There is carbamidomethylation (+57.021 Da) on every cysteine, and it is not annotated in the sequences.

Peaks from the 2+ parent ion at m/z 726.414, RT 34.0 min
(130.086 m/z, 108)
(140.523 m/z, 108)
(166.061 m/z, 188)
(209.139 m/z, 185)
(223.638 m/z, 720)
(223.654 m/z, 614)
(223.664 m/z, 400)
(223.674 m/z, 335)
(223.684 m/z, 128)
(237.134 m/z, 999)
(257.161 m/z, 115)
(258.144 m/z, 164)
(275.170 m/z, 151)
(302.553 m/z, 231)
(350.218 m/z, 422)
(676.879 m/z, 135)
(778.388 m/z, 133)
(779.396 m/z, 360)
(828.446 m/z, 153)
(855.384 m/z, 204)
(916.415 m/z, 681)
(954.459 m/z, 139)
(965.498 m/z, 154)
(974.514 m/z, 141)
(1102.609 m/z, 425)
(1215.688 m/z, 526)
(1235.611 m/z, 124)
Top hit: VHLKEQTELVQK
Posterior probability: 99%
Also possible: none in contention
PTMs: none | Calculated monoisotopic mass: 1450.8144 Da | Share of listed intensity explained: 46% | Bond coverage: 6 of 11 | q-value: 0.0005 | From protein: 2-oxoglutarate dehydrogenase, mitochondrial (KK1_008176, A0A151U7Z5) | Protein positions: 914-925 | Species: Cajanus cajan | Precursor neutral mass: 1450.813 Da | Residues whose order the peaks leave open: E5-E8, L9-V10, Q11-K12
What each peak is: 130.09 y1-NH3; 209.14 a2; 237.13 b2; 257.16 y2-H2O; 258.14 y2-NH3; 275.17 y2; 350.22 b3; 676.88 y11^2; 828.45 y7-NH3; 965.50 b8; 974.51 y8; 1102.61 y9; 1215.69 y10

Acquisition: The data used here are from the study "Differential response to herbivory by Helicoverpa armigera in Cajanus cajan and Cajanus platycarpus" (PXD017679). Source species: Cajanus cajan. Digestion protease: trypsin. Mass spectrometer used: Q Exactive HF.